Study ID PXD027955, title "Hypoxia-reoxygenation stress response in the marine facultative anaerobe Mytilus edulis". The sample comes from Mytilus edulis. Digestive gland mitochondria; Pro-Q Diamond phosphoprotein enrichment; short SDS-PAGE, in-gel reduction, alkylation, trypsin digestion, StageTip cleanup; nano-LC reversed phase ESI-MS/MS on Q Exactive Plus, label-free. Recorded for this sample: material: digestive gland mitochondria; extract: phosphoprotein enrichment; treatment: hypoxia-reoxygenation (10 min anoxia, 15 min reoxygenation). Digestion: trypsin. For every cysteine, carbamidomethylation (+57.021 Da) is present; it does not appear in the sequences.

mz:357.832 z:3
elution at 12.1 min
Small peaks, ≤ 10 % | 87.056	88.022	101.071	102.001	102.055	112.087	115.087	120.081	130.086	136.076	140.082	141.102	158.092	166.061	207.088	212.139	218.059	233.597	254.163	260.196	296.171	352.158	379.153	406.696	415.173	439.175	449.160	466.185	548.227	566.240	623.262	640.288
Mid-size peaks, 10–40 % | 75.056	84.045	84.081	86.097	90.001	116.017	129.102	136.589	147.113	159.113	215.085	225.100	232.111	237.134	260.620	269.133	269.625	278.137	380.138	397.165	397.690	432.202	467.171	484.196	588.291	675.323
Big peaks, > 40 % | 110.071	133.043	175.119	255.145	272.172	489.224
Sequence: CVHSVGCPR
Reliability: near certain
Calculated monoisotopic mass: 1070.4750 Da | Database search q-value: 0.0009 | From protein: phosphoenolpyruvate carboxykinase (GTP) (MEDL_62354, A0A8S3UX75) | Position in protein: 257-265 | Species: Mytilus edulis | Measured neutral mass: 1070.474 Da | Residues whose order the peaks leave open: C1-V2
Ion assignments: 175.119 = y1, 272.172 = y2, 136.589 = y2++, 432.202 = y3, 489.224 = y4, 588.291 = y5, 675.323 = y6, 406.696 = y7++, 397.165 = b3, 484.196 = b4, 640.288 = b6, 158.092 = y1-NH3, 254.163 = y2-H2O, 255.145 = y2-NH3, 415.173 = y3-NH3, 397.690 = y7-H2O++, 379.153 = b3-H2O, 466.185 = b4-H2O, 233.597 = b4-H2O++, 133.043 = a1, 232.111 = a2, 352.158 = parent-NH3+++, 207.088 = int. HS-H2O, 218.059 = int. GC, 225.100 = int. HS, 237.134 = int. VH, 110.071 = imm. H, 112.087 = imm. R-NH3